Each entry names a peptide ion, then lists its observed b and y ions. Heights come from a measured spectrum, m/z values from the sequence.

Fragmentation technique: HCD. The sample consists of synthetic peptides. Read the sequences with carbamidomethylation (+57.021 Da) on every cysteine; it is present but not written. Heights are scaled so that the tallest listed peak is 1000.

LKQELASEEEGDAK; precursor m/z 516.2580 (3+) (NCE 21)
peak 648.284 I=1000 "y_6"; peak 432.683 I=980 "y_8^2"; peak 519.241 I=740 "y_5"; peak 864.358 I=610 "y_8"; peak 683.409 I=560 "b_6"; peak 390.198 I=480 "y_4"; peak 342.208 I=420 "b_6^2"; peak 218.150 I=390 "y_2"; peak 777.326 I=380 "y_7"; peak 450.245 I=350 "b_8^2"
peak 514.767 I=340 "b_9^2"; peak 612.372 I=320 "b_5"; peak 468.201 I=300 "y_9^2"; peak 306.689 I=220 "b_5^2"; peak 385.724 I=220 "b_7^2"; peak 499.287 I=210 "b_4"; peak 389.167 I=170 "y_7^2"; peak 242.186 I=150 "b_2"; peak 579.288 I=150 "b_10^2"; peak 770.441 I=150 "b_7"
peak 324.645 I=130 "y_6^2"; peak 935.395 I=130 "y_9"; peak 665.312 I=120 "b_12^2"; peak 717.341 I=120 "y_13^2"; peak 524.743 I=100 "y_10^2"; peak 653.294 I=100 "y_12^2"; peak 899.483 I=100 "b_8"; peak 147.113 I=50 "y_1"; peak 260.124 I=40 "y_5^2"; peak 370.245 I=40 "b_3"
peak 1028.526 I=30 "b_9"; peak 333.177 I=20 "y_3"; peak 589.265 I=20 "y_11^2"; peak 607.799 I=10 "b_11^2"; peak 700.831 I=10 "b_13^2"

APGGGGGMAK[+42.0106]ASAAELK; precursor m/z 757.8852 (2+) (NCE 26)
peak 722.367 I=1000 "y_16^2"; peak 1346.673 I=210 "y_15"; peak 689.383 I=150 "y_7"; peak 930.525 I=150 "y_9"; peak 260.197 I=130 "y_2"; peak 859.488 I=130 "y_8"; peak 618.346 I=110 "y_6"; peak 1255.574 I=110 "b_15"; peak 585.245 I=100 "b_8"; peak 826.388 I=90 "b_10"
peak 1118.587 I=90 "y_11"; peak 1232.630 I=90 "y_13"; peak 147.113 I=80 "y_1"; peak 1175.609 I=80 "y_12"; peak 673.840 I=60 "y_15^2"; peak 897.425 I=60 "b_11"; peak 169.097 I=50 "b_2"; peak 460.277 I=50 "y_4"; peak 656.282 I=50 "b_9"; peak 1055.494 I=50 "b_13"
peak 1061.566 I=50 "y_10"; peak 1289.652 I=50 "y_14"; peak 1368.658 I=50 "b_16"; peak 531.314 I=40 "y_5"; peak 226.119 I=30 "b_3"; peak 340.162 I=30 "b_5"; peak 1126.531 I=30 "b_14"; peak 283.140 I=20 "b_4"; peak 389.239 I=20 "y_3"; peak 397.183 I=20 "b_6"
peak 454.204 I=20 "b_7"; peak 528.251 I=20 "b_13^2"; peak 563.769 I=20 "b_14^2"; peak 645.330 I=20 "y_14^2"; peak 449.216 I=10 "b_11^2"

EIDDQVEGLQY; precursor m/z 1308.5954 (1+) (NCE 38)
peak 243.134 I=1000 "b_2"; peak 601.246 I=854 "b_5"; peak 473.188 I=708 "b_4"; peak 358.161 I=488 "b_3"; peak 310.140 I=293 "y_2"; peak 182.081 I=219 "y_1"; peak 700.315 I=219 "b_6"; peak 886.379 I=49 "b_8"

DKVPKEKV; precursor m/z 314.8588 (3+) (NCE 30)
peak 300.689 I=1000 "y_5^2"; peak 600.372 I=866 "y_5"; peak 343.198 I=763 "b_3"; peak 244.129 I=701 "b_2"; peak 246.181 I=381 "y_2"; peak 503.319 I=299 "y_4"; peak 375.224 I=268 "y_3"; peak 118.086 I=258 "y_1"; peak 350.224 I=186 "y_6^2"; peak 252.163 I=52 "y_4^2"
peak 440.250 I=52 "b_4"

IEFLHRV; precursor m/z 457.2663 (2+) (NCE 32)
peak 671.399 I=1000 "y_5"; peak 800.441 I=610 "y_6"; peak 411.246 I=450 "y_3"; peak 243.134 I=390 "b_2"; peak 524.330 I=350 "y_4"; peak 336.203 I=180 "y_5^2"; peak 274.187 I=120 "y_2"; peak 400.724 I=70 "y_6^2"; peak 262.669 I=60 "y_4^2"; peak 390.202 I=60 "b_3"
peak 118.086 I=50 "y_1"

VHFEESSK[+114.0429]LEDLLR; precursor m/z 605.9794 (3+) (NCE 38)
peak 645.357 I=1000 "y_5"; peak 758.441 I=980 "y_6"; peak 237.135 I=740 "b_2"; peak 401.287 I=470 "y_3"; peak 516.314 I=460 "y_4"; peak 175.119 I=300 "y_1"; peak 384.203 I=280 "b_3"; peak 642.288 I=170 "b_5"; peak 513.246 I=140 "b_4"; peak 729.320 I=120 "b_6"
peak 288.203 I=100 "y_2"; peak 1000.579 I=70 "y_7"; peak 816.352 I=60 "b_7"; peak 1087.611 I=50 "y_8"; peak 1174.643 I=50 "y_9"; peak 1303.685 I=40 "y_10"; peak 500.793 I=30 "y_7^2"; peak 544.309 I=20 "y_8^2"; peak 1432.728 I=10 "y_11"

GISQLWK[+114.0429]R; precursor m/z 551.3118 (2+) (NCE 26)
peak 603.336 I=1000 "y_3"; peak 931.511 I=790 "y_6"; peak 466.259 I=780 "y_6^2"; peak 716.420 I=740 "y_4"; peak 844.479 I=320 "y_5"; peak 171.113 I=300 "b_2"; peak 417.257 I=300 "y_2"; peak 175.119 I=240 "y_1"; peak 522.801 I=180 "y_7^2"; peak 499.287 I=130 "b_5"
peak 258.145 I=110 "b_3"; peak 422.743 I=90 "y_5^2"; peak 927.505 I=90 "b_7"; peak 386.203 I=80 "b_4"; peak 685.367 I=60 "b_6"

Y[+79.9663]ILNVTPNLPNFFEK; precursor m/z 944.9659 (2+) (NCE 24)
peak 1105.568 I=1000 "y_9"; peak 1206.615 I=810 "y_10"; peak 683.316 I=470 "b_5"; peak 781.388 I=300 "y_6"; peak 357.121 I=210 "b_2"; peak 784.364 I=200 "b_6"; peak 1305.684 I=190 "y_11"; peak 584.248 I=160 "b_4"; peak 1419.727 I=140 "y_12"; peak 470.205 I=120 "b_3"
peak 766.909 I=90 "y_13^2"; peak 1108.544 I=90 "b_9"; peak 423.224 I=60 "y_3"; peak 603.811 I=50 "y_10^2"; peak 894.472 I=50 "y_7"; peak 684.335 I=30 "y_5"; peak 276.155 I=20 "y_2"; peak 710.367 I=20 "y_12^2"; peak 147.113 I=10 "y_1"

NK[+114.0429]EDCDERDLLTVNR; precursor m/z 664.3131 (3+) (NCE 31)
peak 817.876 I=1000 "y_13^2"; peak 558.312 I=450 "y_9^2"; peak 753.354 I=380 "y_12^2"; peak 695.841 I=210 "y_11^2"; peak 357.188 I=140 "b_2"; peak 489.278 I=100 "y_4"; peak 938.945 I=100 "y_14^2"; peak 602.362 I=70 "y_5"; peak 615.826 I=50 "y_10^2"; peak 486.231 I=40 "b_3"
peak 493.791 I=40 "y_8^2"; peak 715.446 I=40 "y_6"; peak 175.119 I=30 "y_1"; peak 876.315 I=30 "b_6"; peak 388.230 I=20 "y_3"; peak 601.258 I=20 "b_4"; peak 751.831 I=20 "b_11^2"; peak 830.473 I=20 "y_7"; peak 638.747 I=10 "b_9^2"

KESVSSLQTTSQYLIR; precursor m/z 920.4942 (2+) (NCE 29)
peak 1109.595 I=1000 "y_9"; peak 1396.743 I=950 "y_12"; peak 981.536 I=750 "y_8"; peak 1309.711 I=510 "y_11"; peak 1222.679 I=440 "y_10"; peak 731.393 I=420 "b_7"; peak 880.489 I=420 "y_7"; peak 175.119 I=390 "y_1"; peak 444.245 I=350 "b_4"; peak 779.441 I=330 "y_6"
peak 1582.844 I=300 "y_14"; peak 258.145 I=260 "b_2"; peak 859.452 I=260 "b_8"; peak 531.277 I=220 "b_5"; peak 618.309 I=210 "b_6"; peak 345.177 I=190 "b_3"; peak 564.350 I=190 "y_4"; peak 401.287 I=160 "y_3"; peak 288.203 I=140 "y_2"; peak 1495.812 I=140 "y_13"
peak 960.500 I=130 "b_9"; peak 1665.869 I=130 "b_15"; peak 692.409 I=60 "y_5"; peak 1061.547 I=50 "b_10"; peak 1276.638 I=50 "b_12"; peak 1711.886 I=50 "y_15"

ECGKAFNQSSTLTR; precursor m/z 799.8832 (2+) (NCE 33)
peak 1124.569 I=1000 "y_10"; peak 1053.532 I=810 "y_9"; peak 906.464 I=640 "y_8"; peak 664.362 I=360 "y_6"; peak 792.421 I=290 "y_7"; peak 1309.686 I=210 "y_12"; peak 290.081 I=190 "b_2"; peak 546.234 I=190 "b_5"; peak 655.347 I=190 "y_12^2"; peak 175.119 I=160 "y_1"
peak 577.330 I=150 "y_5"; peak 735.362 I=130 "y_13^2"; peak 626.836 I=120 "y_11^2"; peak 276.167 I=100 "y_2"; peak 490.298 I=80 "y_4"; peak 693.302 I=80 "b_6"; peak 389.251 I=70 "y_3"; peak 1252.664 I=60 "y_11"; peak 347.102 I=50 "b_3"; peak 475.197 I=50 "b_4"
peak 807.345 I=20 "b_7"

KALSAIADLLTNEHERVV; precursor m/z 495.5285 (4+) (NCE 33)
peak 471.293 I=1000 "b_5"; peak 548.791 I=770 "y_9^2"; peak 492.249 I=680 "y_8^2"; peak 584.377 I=460 "b_6"; peak 698.365 I=430 "y_12^2"; peak 662.846 I=400 "y_11^2"; peak 605.333 I=330 "y_10^2"; peak 118.086 I=250 "y_1"; peak 770.441 I=240 "b_8"; peak 983.490 I=230 "y_8"
peak 882.443 I=190 "y_7"; peak 639.357 I=170 "y_5"; peak 441.725 I=150 "y_7^2"; peak 502.298 I=140 "y_4"; peak 790.426 I=110 "y_14^2"; peak 768.400 I=90 "y_6"; peak 373.256 I=80 "y_3"; peak 313.223 I=70 "b_3"; peak 655.414 I=70 "b_7"; peak 670.875 I=50 "b_13^2"
peak 1096.575 I=50 "y_9"; peak 400.255 I=40 "b_4"; peak 200.139 I=30 "b_2"; peak 292.692 I=20 "b_6^2"; peak 320.182 I=20 "y_5^2"; peak 328.211 I=20 "b_7^2"